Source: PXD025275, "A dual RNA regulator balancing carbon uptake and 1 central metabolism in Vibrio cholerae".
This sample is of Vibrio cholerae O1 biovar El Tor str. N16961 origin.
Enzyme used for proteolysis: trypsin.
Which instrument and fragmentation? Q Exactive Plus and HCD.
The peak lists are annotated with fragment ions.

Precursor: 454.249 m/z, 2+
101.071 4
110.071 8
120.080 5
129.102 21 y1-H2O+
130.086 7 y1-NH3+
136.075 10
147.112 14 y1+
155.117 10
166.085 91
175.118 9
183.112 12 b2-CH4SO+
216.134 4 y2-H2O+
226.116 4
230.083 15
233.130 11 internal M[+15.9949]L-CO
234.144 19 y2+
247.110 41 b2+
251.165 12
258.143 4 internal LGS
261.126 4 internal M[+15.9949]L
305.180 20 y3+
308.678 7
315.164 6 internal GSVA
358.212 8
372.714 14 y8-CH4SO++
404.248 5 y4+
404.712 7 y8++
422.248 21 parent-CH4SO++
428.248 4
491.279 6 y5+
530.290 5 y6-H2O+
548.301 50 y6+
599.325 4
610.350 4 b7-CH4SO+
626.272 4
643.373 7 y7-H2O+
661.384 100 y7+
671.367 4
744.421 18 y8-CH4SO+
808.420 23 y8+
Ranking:
#1 VM[+15.9949]LGSVASK, almost certain
Mods: oxidation on M2
Chemical formula: C38H70N10O13S
Monoisotopic mass: 906.4845 Da
Intensity explained: 68%
Backbone bonds with an ion: 8 of 8
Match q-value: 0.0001
Source protein: Universal stress protein (VC_0428, Q9KUT7)
Residues: 121-129
Species: Vibrio cholerae